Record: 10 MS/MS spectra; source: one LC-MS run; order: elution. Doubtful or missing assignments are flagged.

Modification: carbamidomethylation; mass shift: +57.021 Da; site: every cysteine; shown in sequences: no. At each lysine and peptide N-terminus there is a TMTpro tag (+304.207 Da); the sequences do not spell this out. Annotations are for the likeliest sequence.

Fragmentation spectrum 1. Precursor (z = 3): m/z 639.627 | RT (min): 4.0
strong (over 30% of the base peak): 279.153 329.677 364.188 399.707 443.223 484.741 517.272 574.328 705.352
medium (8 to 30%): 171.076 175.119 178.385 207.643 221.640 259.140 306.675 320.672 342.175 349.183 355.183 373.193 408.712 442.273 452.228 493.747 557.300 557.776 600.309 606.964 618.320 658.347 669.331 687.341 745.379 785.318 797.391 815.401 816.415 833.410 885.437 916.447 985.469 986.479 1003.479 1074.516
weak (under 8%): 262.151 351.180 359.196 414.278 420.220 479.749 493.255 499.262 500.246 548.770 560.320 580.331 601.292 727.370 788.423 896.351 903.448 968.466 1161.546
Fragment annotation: y1 (175.119), y2 (262.151), y3 (349.183), y4 (420.220), y5 (517.272), y5 2+ (259.140), y6 (618.320), y7 (705.352), y8 (833.410), b1 (442.273), b1 2+ (221.640), b2 (557.300), b2 2+ (279.153), b3 (658.347), b3 2+ (329.677), b4 (745.379), b4 2+ (373.193), b5 (816.415), b5 2+ (408.712), b6 (903.448), b6 2+ (452.228), y5-H2O (499.262), y5-NH3 (500.246), y6-H2O (600.309), y6-NH3 (601.292), y7-H2O (687.341), y8-H2O (815.401), y9-H3PO4 (916.447), y10-H3PO4 (1003.479), y11-H3PO4 (1074.516), y12-H3PO4 (1161.546), b3-H2O 2+ (320.672), b4-H2O (727.370), b4-H2O 2+ (364.188), b5-H2O 2+ (399.707), b6-H2O (885.437), b6-H2O 2+ (443.223), b7-H3PO4 (986.479), b7-H3PO4 2+ (493.747), b8-H3PO4 2+ (557.776), a1 (414.278), a5 (788.423), prec-H3PO4 3+ (606.964)
What it could be:
#1 HDTSAST[+79.9663]QSTPASSR [60%]
#2 HDTSASTQS[+79.9663]TPASSR [30%]
#3 HDTSASTQST[+79.9663]PASSR [5%]
The doubt is over which residue is modified.
Precursor neutral mass: 1915.859 Da

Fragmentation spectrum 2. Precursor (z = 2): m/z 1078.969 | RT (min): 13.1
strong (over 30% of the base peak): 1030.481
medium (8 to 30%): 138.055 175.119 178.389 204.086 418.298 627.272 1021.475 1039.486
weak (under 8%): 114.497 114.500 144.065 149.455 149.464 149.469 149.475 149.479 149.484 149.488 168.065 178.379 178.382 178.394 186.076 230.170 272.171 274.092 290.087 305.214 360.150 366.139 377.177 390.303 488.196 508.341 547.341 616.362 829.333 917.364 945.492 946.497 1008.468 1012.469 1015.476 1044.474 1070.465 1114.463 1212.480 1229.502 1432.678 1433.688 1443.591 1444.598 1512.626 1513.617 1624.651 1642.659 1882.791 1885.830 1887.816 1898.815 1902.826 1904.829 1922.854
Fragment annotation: y1 (175.119), y3 (377.177), y5 (627.272), y7 (829.333), y10 (1114.463), y14 (1443.591), b1 (418.298), b2 (547.341), y3-NH3 (360.150), b3-H3PO4 (616.362), b7-H3PO4 (945.492), b12-H3PO4 (1432.678), a1 (390.303), whole tag (305.214), b12-H3PO4 isotope (1433.688)
What it could be:
#1 LES[+79.9663]GGTNPTSSDSYSDR [95%]
PTMs: phosphorylation on S3
Monoisotopic mass: 2155.9231 Da
Explained intensity: 18%
Precursor neutral mass: 2155.923 Da

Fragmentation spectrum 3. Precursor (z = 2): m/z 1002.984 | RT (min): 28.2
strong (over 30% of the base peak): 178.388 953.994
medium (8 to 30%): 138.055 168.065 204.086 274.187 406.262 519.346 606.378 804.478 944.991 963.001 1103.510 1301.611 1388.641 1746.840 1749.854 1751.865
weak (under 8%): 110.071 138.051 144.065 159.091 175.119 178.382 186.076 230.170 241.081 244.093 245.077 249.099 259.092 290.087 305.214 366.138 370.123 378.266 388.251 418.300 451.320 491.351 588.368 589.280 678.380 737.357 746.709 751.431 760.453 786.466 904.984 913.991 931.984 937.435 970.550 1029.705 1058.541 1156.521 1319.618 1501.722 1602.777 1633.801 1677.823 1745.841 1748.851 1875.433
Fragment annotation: y1 (175.119), y2 (274.187), y6 (737.357), y8 (937.435), b1 (406.262), b2 (519.346), b3 (606.378), b5 (804.478), y10-H3PO4 (1103.510), y12-H3PO4 (1301.611), y13-H3PO4 (1388.641), y14-H3PO4 (1501.722), b3-H2O (588.368), b5-H2O (786.466), b7-H3PO4 (970.550), b13-H3PO4 (1633.801), a1 (378.266), a2 (491.351), prec-H3PO4 2+ (953.994), internal QD (244.093), whole tag (305.214)
What it could be:
#1 TLSPTPS[+79.9663]AEGYQDVR [98%]
PTMs: phosphorylation on S7
Monoisotopic mass: 2003.9526 Da
Explained intensity: 49%
Precursor neutral mass: 2003.953 Da

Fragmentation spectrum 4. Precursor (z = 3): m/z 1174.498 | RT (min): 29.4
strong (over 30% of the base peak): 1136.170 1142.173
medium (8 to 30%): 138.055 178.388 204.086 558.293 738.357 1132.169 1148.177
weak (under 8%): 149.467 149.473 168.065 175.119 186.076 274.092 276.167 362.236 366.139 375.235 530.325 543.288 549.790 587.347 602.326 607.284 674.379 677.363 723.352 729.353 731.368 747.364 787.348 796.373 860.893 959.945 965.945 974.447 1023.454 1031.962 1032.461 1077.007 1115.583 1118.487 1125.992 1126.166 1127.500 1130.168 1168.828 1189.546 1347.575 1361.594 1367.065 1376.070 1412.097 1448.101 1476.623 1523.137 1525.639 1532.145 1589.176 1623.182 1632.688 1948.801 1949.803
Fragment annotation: y1 (175.119), y2 (276.167), y3 (375.235), y10 2+ (607.284), y14 2+ (787.348), b1 (362.236), b3 (530.325), b4 (587.347), b5 (674.379), b9 (1189.546), b11 (1361.594), b12 (1476.623), b16 (1948.801), y6-H3PO4 (602.326), y7-H3PO4 (731.368), y10-H3PO4 (1115.583), y10-H3PO4 2+ (558.293), y14-H3PO4 2+ (738.357), y18-H3PO4 2+ (974.447), y19-H3PO4 2+ (1031.962), prec-NH3 3+ (1168.828), y19-H3PO4 2+ isotope (1032.461), b16 isotope (1949.803)
What it could be:
#1 GPAGSPCEEGDDVEEDGTSDLRDEAS[+79.9663]SVTR [50%]
#2 GPAGSPCEEGDDVEEDGTSDLRDEASS[+79.9663]VTR [50%]
The doubt is over which residue is modified.
Precursor neutral mass: 3520.472 Da

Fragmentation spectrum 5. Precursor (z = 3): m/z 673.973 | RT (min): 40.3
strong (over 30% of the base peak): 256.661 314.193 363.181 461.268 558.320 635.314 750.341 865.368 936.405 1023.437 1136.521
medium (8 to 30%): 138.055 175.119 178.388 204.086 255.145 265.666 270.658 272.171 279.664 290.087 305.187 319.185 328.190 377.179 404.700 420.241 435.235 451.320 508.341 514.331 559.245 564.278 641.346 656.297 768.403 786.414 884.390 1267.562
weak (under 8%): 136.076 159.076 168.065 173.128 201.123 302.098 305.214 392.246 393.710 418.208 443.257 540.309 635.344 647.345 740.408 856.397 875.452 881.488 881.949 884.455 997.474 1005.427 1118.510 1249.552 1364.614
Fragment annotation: y1 (175.119), y2 (272.171), y3 (435.235), y4 (564.278), y5 (635.314), y6 (750.341), y7 (865.368), y8 (936.405), y9 (1023.437), y10 (1136.521), y11 (1267.562), y12 (1364.614), b1 (392.246), b2 (559.245), b3 (656.297), b5 (884.390), b6 (997.474), y2-NH3 (255.145), y3-NH3 (418.208), y9-H2O (1005.427), y10-H2O (1118.510), y11-H2O (1249.552), b2-H3PO4 (461.268), b3-H3PO4 (558.320), b5-H3PO4 (786.414), a5 (856.397), internal SA (159.076), internal LS-CO (173.128), internal LS (201.123), internal ADD (302.098), immonium Y (136.076), whole tag (305.214)
What it could be:
#1 SS[+79.9663]PPMLSADDAEYPR [95%]
PTMs: phosphorylation on S2
Monoisotopic mass: 2018.8981 Da
Explained intensity: 58%
Precursor neutral mass: 2018.897 Da

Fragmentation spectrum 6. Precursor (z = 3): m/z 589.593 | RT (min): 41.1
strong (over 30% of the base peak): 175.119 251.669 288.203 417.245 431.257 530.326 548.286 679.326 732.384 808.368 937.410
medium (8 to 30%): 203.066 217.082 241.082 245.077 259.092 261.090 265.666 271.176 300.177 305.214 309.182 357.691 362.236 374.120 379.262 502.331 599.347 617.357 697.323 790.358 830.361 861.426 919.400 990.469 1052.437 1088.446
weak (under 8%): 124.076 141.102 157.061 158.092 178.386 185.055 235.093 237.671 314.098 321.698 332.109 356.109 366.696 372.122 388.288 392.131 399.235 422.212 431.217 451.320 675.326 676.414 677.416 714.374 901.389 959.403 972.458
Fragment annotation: y1 (175.119), y2 (288.203), y3 (417.245), y4 (548.286), y5 (679.326), y6 (808.368), y7 (937.410), y8 (1052.437), b1 (362.236), b5 (830.361), b6 (959.403), b7 (1088.446), y1-NH3 (158.092), y2-NH3 (271.176), y3-H2O (399.235), y6-H2O (790.358), y7-H2O (919.400), b2-H3PO4 (431.257), b3-H3PO4 (530.326), b4-H3PO4 (617.357), b4-H2O (697.323), b5-H3PO4 (732.384), b6-H3PO4 (861.426), b7-H3PO4 (990.469), internal SD-H2O (185.055), internal SD (203.066), internal DE-CO (217.082), internal EE-H2O (241.082), internal DE (245.077), internal EE (259.092), internal EM (261.090), internal SDE-H2O (314.098), internal SDE (332.109), internal DEE-H2O (356.109), internal DEE (374.120), internal EMM (392.131), whole tag (305.214)
What it could be:
#1 GS[+79.9663]VSDEEMMELR [99%]
PTMs: phosphorylation on S2
Monoisotopic mass: 1765.7588 Da
Explained intensity: 76%
Precursor neutral mass: 1765.757 Da

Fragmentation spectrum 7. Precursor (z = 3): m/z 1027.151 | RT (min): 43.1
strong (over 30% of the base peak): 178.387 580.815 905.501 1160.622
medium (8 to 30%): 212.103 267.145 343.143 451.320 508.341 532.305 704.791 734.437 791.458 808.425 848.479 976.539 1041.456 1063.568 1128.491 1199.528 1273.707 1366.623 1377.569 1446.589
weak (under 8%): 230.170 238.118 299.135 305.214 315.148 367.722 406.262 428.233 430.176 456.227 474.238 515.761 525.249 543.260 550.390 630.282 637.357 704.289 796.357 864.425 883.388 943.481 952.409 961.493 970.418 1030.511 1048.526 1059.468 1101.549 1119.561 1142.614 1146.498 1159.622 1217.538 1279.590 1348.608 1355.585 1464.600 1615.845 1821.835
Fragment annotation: y1 (451.320), y2 (508.341), y4 (734.437), y4 2+ (367.722), y5 (791.458), y6 (848.479), y7 (905.501), y8 (976.539), y9 (1063.568), y10 (1160.622), y10 2+ (580.815), y11 (1273.707), y11 2+ (637.357), y15 (1615.845), y15 2+ (808.425), b1 (406.262), b3 (630.282), b8 (1059.468), b9 (1146.498), b10 (1217.538), b11 (1377.569), b12 (1464.600), y10-H2O (1142.614), b5-H2O (796.357), b6-H2O (883.388), b7-H2O (970.418), b8-H3PO4 (961.493), b8-H2O (1041.456), b9-H3PO4 (1048.526), b9-H2O (1128.491), b10-H3PO4 (1119.561), b10-H2O (1199.528), b11-H3PO4 (1279.590), b12-H3PO4 (1366.623), b12-H2O (1446.589), b17-H3PO4 (1821.835), internal PGG (212.103), internal SPGG (299.135), internal PGGM (343.143), internal PGGML (456.227), whole tag (305.214)
What it could be:
#1 TGS[+79.9663]PSSSASACSPGGMLPSAGGGPEGK [98%]
PTMs: phosphorylation on S3
Monoisotopic mass: 3078.4285 Da
Explained intensity: 76%
Precursor neutral mass: 3078.431 Da

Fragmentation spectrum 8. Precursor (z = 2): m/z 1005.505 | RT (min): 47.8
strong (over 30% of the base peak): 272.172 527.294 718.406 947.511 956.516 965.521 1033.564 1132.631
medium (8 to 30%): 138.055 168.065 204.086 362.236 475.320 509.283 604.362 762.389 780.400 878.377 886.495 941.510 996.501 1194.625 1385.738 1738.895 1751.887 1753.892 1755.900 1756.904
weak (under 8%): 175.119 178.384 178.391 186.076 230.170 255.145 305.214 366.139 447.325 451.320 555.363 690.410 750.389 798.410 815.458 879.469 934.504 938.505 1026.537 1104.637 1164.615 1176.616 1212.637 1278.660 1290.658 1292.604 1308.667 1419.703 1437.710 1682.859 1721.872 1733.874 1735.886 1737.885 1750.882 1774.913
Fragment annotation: y1 (175.119), y2 (272.172), y5 (527.294), y8 (878.377), y12 (1292.604), b1 (362.236), b2 (475.320), b3 (604.362), b4 (718.406), b5 (815.458), b6 (886.495), b7 (1033.564), b8 (1132.631), y2-NH3 (255.145), y5-H2O (509.283), y8-H3PO4 (780.400), y9-H3PO4 (879.469), y10-H3PO4 (1026.537), y12-H3PO4 (1194.625), y13-H3PO4 (1308.667), y14-H3PO4 (1437.710), b11-H3PO4 (1385.738), a2 (447.325), a4 (690.410), a8 (1104.637), prec-H3PO4 2+ (956.516), prec-H2O 2+ (996.501), whole tag (305.214)
What it could be:
#1 GIENPAFVPSS[+79.9663]PGTPR [95%]
#2 GIENPAFVPS[+79.9663]SPGTPR [5%]
The doubt is over which residue is modified.
PTMs: phosphorylation on S11
Monoisotopic mass: 2008.9944 Da
Explained intensity: 59%
Precursor neutral mass: 2008.995 Da

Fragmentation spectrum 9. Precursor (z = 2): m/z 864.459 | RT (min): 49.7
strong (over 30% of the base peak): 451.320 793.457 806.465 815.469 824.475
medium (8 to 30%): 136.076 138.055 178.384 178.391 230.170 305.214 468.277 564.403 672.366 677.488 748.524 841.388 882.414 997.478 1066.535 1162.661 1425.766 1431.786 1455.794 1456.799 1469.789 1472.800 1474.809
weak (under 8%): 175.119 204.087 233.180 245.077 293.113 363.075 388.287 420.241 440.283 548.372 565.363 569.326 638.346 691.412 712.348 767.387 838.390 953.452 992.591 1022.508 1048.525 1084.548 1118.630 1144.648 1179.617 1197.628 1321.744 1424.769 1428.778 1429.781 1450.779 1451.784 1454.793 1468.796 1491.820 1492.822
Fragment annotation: y1 (451.320), y2 (564.403), y3 (677.488), y4 (748.524), y6 (992.591), b1 (468.277), b2 (569.326), y8-H3PO4 (1162.661), b3-H3PO4 (638.346), b4-H3PO4 (767.387), b5-H3PO4 (882.414), b6-H3PO4 (953.452), b7-H3PO4 (1066.535), b8-H3PO4 (1179.617), a1 (440.283), prec-H3PO4 2+ (815.469), immonium Y (136.076), whole tag (305.214)
What it could be:
#1 YTS[+79.9663]EDAILK [98%]
PTMs: phosphorylation on S3
Monoisotopic mass: 1726.9040 Da
Explained intensity: 41%
Precursor neutral mass: 1726.903 Da

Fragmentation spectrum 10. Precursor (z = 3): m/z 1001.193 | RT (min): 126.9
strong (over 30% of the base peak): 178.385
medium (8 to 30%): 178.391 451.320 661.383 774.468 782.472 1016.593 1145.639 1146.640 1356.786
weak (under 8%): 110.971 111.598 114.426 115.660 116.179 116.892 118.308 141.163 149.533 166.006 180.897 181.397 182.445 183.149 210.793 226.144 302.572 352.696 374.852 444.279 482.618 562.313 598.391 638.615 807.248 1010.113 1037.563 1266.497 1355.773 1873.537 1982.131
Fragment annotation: y1 (451.320), y2 (598.391), y4 (782.472), b3 (562.313), b4 (661.383), b5 (774.468), b7 (1016.593), b8 (1145.639), b10 (1355.773), y7-H3PO4 (1037.563), b8 isotope (1146.640), b10 isotope (1356.786)
What it could be:
#1 GAEVLLEEPLPLETAGES[+79.9663]PSFK [90%]
PTMs: phosphorylation on S18
Monoisotopic mass: 3000.5594 Da
Explained intensity: 34%
Precursor neutral mass: 3000.557 Da

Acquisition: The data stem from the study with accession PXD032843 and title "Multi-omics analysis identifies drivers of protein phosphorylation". The material is from Mus musculus. Recorded for this sample: strain: Collaborative Cross strains (mixed in multiplex); material: kidney; treatment: fasted 6 hours; extract: Fe-NTA phosphopeptide enrichment; multiplexed samples: male and female mice of 58 Collaborative Cross strains plus pooled reference. Protease for the digest: trypsin. The fragments were produced by HCD.